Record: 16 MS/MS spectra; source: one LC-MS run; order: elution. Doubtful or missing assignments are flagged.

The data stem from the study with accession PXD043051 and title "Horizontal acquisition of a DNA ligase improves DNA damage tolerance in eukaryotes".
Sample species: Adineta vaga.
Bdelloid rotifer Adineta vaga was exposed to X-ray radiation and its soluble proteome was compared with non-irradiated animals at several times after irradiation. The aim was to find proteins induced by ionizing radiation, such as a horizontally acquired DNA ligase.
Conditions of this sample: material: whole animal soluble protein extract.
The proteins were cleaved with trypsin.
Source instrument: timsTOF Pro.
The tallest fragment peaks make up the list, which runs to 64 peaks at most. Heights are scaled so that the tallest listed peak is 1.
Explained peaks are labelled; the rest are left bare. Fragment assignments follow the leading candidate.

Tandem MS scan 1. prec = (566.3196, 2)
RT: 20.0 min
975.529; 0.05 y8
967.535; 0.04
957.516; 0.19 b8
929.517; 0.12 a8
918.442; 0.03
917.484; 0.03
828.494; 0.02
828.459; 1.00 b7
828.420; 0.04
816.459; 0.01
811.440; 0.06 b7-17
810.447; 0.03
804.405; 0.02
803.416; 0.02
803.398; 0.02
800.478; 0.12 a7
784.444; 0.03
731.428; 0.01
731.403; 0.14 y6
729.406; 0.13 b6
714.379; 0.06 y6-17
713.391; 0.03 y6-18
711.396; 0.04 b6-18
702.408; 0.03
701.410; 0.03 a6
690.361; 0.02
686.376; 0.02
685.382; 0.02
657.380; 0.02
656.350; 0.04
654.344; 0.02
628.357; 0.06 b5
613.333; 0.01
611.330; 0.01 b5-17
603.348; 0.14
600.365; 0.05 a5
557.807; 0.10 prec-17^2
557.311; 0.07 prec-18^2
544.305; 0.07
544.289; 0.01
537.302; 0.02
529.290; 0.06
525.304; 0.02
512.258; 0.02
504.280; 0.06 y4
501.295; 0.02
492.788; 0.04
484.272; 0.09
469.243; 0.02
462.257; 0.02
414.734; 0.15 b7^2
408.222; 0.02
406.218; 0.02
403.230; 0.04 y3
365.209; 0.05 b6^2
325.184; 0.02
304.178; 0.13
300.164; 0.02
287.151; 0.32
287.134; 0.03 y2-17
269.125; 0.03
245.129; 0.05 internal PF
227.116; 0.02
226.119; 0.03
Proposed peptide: RPFNITVER, probability 80%; other, probability 20%
Measured neutral mass: 1130.625 Da

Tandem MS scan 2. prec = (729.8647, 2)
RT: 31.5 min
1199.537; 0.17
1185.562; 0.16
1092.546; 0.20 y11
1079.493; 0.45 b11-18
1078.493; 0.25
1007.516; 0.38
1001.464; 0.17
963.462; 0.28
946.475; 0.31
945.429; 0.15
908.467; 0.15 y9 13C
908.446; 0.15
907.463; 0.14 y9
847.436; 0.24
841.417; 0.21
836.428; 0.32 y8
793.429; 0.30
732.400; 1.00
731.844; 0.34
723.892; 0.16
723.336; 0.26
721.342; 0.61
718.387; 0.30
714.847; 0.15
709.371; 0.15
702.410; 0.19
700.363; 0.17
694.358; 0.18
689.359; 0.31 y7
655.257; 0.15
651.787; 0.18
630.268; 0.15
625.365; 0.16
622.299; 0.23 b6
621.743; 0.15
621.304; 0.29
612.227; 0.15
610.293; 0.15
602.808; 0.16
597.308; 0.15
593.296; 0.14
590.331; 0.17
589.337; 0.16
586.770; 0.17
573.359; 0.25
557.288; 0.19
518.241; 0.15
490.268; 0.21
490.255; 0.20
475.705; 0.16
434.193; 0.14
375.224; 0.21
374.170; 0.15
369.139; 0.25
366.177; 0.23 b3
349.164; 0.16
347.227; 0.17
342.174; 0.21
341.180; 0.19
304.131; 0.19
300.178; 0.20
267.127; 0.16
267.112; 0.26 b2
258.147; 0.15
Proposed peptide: HEVNAAFAADAVSR selected as M+1, probability 75%; other, probability 25%
Measured neutral mass: 1457.715 Da (M+1 peak)

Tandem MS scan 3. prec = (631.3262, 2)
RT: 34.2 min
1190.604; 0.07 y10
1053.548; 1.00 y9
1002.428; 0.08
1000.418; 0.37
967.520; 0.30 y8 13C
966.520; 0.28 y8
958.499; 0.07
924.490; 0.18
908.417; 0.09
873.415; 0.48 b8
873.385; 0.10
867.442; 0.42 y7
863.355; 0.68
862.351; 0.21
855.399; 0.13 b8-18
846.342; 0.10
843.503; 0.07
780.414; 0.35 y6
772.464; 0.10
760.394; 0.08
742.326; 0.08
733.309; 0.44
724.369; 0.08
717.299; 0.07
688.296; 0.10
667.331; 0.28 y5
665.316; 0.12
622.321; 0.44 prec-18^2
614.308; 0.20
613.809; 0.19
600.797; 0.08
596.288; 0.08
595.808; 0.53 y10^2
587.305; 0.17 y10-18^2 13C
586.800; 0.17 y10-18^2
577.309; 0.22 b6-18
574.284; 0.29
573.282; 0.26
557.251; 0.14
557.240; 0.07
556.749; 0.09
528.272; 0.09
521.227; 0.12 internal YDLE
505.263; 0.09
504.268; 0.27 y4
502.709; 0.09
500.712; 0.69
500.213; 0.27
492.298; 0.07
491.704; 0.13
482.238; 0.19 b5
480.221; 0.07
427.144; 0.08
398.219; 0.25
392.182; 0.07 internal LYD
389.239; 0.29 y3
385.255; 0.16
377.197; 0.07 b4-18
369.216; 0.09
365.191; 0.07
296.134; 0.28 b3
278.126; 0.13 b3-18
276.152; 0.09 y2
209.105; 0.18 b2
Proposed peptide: AHSVSLYDLEK, probability 75%; other, probability 25%
Measured neutral mass: 1260.638 Da

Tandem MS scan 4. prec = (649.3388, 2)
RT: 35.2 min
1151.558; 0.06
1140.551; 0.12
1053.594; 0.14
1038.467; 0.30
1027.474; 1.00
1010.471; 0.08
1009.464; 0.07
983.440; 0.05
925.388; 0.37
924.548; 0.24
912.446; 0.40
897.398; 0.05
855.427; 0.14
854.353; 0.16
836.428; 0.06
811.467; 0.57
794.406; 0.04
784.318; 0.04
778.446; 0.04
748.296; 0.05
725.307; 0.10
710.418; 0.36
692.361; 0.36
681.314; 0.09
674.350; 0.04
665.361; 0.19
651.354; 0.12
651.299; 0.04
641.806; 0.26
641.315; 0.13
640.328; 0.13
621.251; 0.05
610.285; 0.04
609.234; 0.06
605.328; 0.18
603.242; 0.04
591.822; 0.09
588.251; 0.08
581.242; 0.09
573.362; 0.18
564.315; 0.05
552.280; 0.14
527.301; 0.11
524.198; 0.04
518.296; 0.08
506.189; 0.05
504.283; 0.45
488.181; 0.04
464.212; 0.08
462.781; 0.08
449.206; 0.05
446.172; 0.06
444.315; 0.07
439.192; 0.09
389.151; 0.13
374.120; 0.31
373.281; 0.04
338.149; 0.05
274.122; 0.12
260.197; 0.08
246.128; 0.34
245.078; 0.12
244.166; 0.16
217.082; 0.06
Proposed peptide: no reliable match
Measured neutral mass: 1296.663 Da

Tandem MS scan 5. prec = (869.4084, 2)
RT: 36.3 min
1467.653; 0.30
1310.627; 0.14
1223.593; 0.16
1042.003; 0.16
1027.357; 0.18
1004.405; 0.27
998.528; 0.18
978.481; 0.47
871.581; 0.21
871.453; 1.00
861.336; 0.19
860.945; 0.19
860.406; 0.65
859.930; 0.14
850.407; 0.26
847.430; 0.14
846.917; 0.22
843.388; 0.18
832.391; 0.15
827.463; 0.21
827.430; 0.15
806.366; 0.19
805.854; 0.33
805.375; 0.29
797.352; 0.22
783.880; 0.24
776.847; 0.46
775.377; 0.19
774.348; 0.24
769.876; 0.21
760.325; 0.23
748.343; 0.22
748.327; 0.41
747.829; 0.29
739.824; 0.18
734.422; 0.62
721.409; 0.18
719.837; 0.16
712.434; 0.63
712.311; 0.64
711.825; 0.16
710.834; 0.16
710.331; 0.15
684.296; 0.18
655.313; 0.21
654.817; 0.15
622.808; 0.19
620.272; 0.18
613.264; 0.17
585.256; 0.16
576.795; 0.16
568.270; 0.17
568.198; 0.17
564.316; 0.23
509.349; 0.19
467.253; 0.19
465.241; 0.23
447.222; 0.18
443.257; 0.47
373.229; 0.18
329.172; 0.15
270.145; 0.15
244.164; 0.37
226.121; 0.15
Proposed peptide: no peptide assigned
Measured neutral mass: 1736.802 Da

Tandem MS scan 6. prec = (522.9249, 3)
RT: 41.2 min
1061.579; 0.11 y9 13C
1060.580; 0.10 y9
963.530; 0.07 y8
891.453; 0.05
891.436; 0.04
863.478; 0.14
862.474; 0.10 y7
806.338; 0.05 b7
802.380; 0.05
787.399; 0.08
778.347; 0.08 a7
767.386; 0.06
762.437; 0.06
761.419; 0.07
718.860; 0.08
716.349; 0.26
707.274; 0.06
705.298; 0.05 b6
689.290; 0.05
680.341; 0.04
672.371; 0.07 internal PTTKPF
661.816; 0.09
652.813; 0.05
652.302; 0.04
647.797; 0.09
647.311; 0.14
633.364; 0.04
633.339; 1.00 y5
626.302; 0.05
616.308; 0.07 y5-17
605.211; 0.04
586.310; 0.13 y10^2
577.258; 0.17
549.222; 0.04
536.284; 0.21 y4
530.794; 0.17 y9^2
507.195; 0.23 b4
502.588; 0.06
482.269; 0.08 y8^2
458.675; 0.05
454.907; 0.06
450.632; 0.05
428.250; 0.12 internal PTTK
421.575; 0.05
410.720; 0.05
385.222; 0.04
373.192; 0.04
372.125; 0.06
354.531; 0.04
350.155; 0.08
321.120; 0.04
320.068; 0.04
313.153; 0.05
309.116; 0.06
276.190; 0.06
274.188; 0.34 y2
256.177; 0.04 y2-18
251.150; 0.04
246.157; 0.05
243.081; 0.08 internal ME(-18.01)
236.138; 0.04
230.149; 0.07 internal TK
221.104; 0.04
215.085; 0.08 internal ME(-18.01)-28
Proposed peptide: YTME(-18.01)PTTKPFDVR, probability 80%; YT(-18.01)MEPTTKPFDVR, probability 5%
The site of the modification is ambiguous.
Measured neutral mass: 1565.753 Da

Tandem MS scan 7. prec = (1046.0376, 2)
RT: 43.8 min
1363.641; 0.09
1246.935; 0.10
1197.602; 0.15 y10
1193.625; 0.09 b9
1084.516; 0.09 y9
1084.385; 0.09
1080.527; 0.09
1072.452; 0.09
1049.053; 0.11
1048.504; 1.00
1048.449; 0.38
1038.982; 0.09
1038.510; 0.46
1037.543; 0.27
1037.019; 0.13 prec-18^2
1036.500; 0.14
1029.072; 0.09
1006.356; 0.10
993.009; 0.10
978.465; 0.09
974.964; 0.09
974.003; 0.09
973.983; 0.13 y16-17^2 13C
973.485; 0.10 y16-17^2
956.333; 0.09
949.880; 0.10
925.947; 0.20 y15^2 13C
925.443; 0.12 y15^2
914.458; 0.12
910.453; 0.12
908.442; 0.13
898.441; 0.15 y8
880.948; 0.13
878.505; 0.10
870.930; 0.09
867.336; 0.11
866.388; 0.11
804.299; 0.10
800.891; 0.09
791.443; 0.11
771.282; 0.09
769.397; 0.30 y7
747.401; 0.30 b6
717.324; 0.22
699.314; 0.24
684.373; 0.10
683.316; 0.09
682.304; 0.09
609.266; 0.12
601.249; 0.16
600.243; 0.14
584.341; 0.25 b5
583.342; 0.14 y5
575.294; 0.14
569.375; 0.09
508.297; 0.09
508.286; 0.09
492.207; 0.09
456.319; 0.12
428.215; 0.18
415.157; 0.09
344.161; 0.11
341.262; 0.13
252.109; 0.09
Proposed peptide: KLVNQ(+0.98)YFLWEGEHNGKK, probability 50%; KLVN(+0.98)QYFLWEGEHNGKK, probability 45%
The site of the modification is ambiguous.
Measured neutral mass: 2090.061 Da

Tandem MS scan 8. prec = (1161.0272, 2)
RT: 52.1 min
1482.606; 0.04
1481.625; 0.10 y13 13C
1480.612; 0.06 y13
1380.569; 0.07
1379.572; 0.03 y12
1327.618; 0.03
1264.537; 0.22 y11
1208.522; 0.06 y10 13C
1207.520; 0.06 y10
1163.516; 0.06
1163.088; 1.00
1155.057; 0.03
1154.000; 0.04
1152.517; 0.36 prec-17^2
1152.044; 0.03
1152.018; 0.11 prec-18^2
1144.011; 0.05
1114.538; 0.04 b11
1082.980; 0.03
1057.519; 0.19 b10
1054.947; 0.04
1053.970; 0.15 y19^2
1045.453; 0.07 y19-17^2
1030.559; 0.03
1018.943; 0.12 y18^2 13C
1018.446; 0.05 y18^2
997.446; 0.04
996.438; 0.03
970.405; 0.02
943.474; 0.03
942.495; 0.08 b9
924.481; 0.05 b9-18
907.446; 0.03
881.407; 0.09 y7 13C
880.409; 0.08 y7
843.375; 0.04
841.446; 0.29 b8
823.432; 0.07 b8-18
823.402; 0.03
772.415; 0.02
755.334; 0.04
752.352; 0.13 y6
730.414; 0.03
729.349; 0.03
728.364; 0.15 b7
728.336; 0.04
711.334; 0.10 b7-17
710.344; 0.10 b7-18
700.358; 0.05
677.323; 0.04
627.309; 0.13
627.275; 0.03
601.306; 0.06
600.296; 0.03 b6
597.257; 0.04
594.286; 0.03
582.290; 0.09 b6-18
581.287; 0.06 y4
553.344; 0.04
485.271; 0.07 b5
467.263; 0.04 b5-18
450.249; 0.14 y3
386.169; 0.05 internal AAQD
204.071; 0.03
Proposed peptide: TIAAQDQITDGPDDQGNMFQR, probability 99%
PTMs: none
Intensity explained: 59%
Measured neutral mass: 2320.040 Da

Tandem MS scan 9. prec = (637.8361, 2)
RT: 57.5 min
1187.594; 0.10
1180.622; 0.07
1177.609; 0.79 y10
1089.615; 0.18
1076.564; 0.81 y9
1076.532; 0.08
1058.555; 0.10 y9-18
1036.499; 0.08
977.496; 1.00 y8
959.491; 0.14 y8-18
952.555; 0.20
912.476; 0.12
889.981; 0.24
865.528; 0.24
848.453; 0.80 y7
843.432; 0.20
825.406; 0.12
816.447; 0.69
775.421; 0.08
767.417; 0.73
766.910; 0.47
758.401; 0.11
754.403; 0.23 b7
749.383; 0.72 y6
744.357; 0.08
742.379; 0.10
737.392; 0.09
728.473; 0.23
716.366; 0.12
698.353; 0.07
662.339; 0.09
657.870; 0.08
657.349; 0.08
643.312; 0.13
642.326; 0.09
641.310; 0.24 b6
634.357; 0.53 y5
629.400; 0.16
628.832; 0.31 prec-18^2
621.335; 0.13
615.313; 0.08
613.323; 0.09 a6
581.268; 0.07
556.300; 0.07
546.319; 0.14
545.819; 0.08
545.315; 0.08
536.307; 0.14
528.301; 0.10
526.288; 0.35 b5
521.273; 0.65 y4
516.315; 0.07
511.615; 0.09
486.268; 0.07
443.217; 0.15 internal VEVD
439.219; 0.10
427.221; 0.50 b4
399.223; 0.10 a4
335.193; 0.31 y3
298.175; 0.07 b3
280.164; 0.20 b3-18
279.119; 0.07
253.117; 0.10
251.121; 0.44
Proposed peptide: PTVEVDLWTSK, probability 99%
PTMs: none
Intensity explained: 54%
Measured neutral mass: 1273.658 Da
Specificity: one end was not made by the enzyme

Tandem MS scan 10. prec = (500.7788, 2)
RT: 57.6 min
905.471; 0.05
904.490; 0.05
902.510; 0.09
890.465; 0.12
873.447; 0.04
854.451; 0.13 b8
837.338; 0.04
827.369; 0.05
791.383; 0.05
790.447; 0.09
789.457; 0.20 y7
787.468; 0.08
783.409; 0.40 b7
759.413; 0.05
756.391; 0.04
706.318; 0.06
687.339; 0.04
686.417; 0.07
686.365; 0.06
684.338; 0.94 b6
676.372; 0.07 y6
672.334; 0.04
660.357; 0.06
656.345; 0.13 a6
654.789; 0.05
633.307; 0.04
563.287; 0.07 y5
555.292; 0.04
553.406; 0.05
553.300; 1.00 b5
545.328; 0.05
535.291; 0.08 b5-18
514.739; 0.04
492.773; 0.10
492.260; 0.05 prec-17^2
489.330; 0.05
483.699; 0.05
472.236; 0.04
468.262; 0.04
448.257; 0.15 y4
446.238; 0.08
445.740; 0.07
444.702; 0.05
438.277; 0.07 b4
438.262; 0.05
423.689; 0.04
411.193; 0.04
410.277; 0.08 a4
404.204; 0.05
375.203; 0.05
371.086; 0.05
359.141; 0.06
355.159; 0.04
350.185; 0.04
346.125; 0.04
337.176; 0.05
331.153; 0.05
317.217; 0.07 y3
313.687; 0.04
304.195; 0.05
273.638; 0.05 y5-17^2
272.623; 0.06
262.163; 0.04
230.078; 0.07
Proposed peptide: QT(-18.01)LLDMVAK, probability 90%
PTMs: dehydration on T2
Intensity explained: 57%
Measured neutral mass: 999.543 Da

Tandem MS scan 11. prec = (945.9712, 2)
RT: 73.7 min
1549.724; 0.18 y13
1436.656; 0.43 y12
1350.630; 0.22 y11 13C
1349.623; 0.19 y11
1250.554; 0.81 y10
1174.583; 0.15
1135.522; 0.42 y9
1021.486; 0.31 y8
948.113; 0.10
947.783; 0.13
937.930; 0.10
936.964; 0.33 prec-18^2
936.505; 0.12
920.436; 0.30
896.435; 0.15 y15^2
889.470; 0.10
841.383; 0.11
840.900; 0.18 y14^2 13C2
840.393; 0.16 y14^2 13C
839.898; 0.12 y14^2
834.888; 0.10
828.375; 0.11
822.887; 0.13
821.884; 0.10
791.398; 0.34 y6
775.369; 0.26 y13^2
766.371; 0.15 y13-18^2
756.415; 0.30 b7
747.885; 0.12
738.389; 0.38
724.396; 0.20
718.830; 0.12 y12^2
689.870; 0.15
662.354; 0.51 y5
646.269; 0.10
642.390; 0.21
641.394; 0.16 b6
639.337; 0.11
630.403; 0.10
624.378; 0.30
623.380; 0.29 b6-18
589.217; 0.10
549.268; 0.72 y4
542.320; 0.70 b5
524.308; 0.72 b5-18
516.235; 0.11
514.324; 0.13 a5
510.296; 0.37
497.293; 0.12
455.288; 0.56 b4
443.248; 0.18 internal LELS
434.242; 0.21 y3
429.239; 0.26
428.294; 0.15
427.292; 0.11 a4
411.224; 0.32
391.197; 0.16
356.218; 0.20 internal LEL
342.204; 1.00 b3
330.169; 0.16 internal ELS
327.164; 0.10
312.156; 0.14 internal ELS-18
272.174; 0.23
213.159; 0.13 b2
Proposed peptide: VLELSVDNSE(+14.02)ELDTWK, probability 60%; other, probability 40%
Measured neutral mass: 1889.928 Da

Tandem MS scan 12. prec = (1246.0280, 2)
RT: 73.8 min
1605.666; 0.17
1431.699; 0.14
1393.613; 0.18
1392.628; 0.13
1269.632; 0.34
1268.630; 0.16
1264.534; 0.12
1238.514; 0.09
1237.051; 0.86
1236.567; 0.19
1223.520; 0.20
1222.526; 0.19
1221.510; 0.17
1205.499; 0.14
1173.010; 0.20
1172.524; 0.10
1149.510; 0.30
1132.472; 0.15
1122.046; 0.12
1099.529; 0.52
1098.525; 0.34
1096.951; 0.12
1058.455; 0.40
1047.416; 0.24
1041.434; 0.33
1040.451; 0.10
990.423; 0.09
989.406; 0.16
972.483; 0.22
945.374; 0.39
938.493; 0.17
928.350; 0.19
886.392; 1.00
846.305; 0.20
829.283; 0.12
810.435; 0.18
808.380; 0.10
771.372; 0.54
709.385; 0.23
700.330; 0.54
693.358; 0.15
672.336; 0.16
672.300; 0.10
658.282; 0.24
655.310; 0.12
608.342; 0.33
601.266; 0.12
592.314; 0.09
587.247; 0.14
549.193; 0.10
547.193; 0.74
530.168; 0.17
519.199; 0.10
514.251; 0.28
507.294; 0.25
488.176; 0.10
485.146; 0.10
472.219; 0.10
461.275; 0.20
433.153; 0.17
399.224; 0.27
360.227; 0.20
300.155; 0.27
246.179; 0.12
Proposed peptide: unknown
Measured neutral mass: 2490.041 Da

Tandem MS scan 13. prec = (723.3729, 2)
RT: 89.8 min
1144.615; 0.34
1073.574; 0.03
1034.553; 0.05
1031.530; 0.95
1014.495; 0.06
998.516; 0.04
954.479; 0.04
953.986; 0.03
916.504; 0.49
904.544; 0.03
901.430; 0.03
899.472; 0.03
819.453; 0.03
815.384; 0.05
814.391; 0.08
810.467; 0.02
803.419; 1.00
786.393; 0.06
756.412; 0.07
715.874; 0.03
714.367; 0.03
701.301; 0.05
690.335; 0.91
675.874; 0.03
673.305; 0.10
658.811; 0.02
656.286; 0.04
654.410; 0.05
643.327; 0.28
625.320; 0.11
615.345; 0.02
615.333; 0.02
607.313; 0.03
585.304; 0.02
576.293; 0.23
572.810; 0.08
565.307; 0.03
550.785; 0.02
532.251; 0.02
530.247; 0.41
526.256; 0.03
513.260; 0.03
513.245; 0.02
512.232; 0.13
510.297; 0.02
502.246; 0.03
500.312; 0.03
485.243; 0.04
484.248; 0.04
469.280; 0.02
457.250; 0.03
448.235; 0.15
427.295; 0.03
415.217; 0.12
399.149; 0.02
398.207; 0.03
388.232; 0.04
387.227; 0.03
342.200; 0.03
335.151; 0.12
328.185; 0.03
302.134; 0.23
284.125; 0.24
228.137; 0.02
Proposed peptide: no peptide assigned
Measured neutral mass: 1444.731 Da

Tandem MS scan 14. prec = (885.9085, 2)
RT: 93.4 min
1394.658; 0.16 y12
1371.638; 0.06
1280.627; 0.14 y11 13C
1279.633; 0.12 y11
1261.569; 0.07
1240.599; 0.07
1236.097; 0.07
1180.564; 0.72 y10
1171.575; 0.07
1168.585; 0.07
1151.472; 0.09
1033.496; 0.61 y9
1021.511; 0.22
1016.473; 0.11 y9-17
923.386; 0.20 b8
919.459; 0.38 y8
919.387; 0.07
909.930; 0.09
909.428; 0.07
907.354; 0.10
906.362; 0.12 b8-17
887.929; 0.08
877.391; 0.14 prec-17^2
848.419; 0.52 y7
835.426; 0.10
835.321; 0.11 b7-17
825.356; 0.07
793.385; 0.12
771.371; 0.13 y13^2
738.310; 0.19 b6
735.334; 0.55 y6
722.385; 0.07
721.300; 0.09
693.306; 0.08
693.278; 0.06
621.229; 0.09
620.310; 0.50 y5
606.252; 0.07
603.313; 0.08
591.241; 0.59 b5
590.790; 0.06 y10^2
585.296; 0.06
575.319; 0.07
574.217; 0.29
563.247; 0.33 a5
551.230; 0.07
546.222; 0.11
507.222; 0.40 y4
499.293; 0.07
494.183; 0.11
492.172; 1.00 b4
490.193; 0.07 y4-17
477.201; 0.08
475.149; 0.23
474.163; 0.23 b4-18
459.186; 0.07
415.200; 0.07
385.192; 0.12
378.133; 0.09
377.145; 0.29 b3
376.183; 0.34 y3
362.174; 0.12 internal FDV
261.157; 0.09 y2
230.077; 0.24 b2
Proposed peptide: D(+57.02)GFDVFNALDLMDNK, probability 55%; (+57.02)-DGFDVFNALDLMDNK, probability 15%; other, probability 30%
The site of the modification is ambiguous.
Measured neutral mass: 1769.802 Da

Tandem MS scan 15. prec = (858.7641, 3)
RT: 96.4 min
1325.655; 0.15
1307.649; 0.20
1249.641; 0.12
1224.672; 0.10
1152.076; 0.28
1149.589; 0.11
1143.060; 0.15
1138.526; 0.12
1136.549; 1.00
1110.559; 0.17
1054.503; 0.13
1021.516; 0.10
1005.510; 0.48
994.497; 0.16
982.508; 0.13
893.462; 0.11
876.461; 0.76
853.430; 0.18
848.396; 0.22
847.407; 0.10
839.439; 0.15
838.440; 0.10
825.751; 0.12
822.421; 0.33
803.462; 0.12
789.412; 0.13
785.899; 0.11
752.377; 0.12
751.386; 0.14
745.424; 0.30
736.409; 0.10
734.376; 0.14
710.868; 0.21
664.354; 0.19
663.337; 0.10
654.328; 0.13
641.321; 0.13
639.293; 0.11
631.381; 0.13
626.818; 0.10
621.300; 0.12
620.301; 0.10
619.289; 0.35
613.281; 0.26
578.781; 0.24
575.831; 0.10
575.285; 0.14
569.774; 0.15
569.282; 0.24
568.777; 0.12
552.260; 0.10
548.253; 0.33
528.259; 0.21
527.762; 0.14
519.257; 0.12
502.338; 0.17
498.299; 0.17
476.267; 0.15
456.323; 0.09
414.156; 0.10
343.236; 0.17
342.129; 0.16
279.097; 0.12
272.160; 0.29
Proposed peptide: none found
Measured neutral mass: 2573.270 Da

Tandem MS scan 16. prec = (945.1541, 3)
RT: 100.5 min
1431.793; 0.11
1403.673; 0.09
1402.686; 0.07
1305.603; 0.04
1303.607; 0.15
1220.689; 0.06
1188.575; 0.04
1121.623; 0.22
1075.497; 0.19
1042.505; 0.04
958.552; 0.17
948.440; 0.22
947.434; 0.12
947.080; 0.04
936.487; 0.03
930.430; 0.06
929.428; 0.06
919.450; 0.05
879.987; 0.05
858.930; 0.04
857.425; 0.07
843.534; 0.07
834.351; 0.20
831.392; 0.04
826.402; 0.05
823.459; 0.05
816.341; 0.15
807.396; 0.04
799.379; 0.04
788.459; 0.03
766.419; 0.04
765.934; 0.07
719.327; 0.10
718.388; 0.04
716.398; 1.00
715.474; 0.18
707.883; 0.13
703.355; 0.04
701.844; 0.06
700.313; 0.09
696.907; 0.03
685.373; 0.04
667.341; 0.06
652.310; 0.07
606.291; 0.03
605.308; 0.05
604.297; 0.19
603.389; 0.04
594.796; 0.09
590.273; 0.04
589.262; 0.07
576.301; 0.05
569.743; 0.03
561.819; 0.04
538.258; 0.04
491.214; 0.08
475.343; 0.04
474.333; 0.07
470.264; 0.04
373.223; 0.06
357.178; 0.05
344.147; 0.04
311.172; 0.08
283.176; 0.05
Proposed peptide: no peptide assigned
Measured neutral mass: 2832.440 Da